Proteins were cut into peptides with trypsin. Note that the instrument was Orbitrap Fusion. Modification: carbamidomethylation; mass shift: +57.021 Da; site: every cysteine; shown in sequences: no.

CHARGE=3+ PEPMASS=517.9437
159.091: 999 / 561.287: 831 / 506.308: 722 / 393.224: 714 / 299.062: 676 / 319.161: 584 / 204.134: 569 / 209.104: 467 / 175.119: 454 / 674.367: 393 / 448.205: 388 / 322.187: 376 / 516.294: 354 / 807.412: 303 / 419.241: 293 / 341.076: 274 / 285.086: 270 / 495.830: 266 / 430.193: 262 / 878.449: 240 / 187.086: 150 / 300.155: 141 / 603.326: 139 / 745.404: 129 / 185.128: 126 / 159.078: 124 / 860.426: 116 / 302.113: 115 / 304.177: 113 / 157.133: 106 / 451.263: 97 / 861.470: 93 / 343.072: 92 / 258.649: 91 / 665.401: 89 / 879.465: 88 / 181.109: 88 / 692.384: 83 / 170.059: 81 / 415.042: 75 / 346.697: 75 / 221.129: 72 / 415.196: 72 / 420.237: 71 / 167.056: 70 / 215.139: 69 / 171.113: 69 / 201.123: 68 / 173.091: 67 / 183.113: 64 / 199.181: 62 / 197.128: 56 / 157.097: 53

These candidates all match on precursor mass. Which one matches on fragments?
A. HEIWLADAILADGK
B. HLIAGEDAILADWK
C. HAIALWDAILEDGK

Best fit: C
The b and y ion matches total 2 for A, 1 for B and 15 for C.

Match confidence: 99%
Ions assigned:
157.133: internal-AI-CO
159.091: Imm-W
181.109: a2
185.128: internal-AI
204.134: y2
209.104: b2
300.155: internal-DAI
302.113: internal-WD
304.177: b3-H2O
319.161: y3
322.187: b3
346.697: b6++
393.224: b4
415.196: internal-LWD
430.193: y4-H2O
448.205: y4
506.308: b5
561.287: y5
674.367: y6
692.384: b6
745.404: y7
807.412: b7
860.426: y8
878.449: b8